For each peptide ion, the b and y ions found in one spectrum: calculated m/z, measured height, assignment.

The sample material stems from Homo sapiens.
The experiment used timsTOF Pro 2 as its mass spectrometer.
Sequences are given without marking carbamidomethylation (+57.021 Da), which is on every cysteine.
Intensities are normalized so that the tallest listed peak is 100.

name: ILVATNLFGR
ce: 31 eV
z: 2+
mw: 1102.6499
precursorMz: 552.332
productMz: [227.1754, 326.2438, 379.2088, 397.2809, 492.2929, 606.3358, 707.3835, 778.4206, 877.4890, 990.5731]
relInt: [38, 4, 16, 13, 9, 32, 38, 90, 100, 21]
label: ["b2", "b3", "y3", "b4", "y4", "y5", "y6", "y7", "y8", "y9"]

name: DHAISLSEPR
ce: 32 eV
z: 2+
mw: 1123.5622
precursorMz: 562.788
productMz: [253.0931, 272.1717, 324.1302, 437.2143, 601.3304, 688.3624, 801.4465, 872.4836]
relInt: [28, 100, 95, 28, 70, 42, 54, 55]
label: ["b2", "y2", "b3", "b4", "y5", "y6", "y7", "y8"]

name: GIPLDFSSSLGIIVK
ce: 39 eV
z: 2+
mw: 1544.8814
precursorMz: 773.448
productMz: [246.1812, 268.1656, 359.2653, 381.2496, 472.3493, 496.2766, 529.3708, 642.4549, 643.3450, 729.4869, 730.3770, 816.5189, 817.4091, 903.5510, 904.4411, 1017.5251, 1050.6194, 1165.6464, 1278.7303, 1375.7832]
relInt: [39, 35, 55, 23, 64, 9, 100, 32, 38, 40, 46, 10, 39, 48, 49, 32, 63, 84, 35, 19]
label: ["y2", "b3", "y3", "b4", "y4", "b5", "y5", "y6", "b6", "y7", "b7", "y8", "b8", "y9", "b9", "b10", "y10", "y11", "y12", "y13"]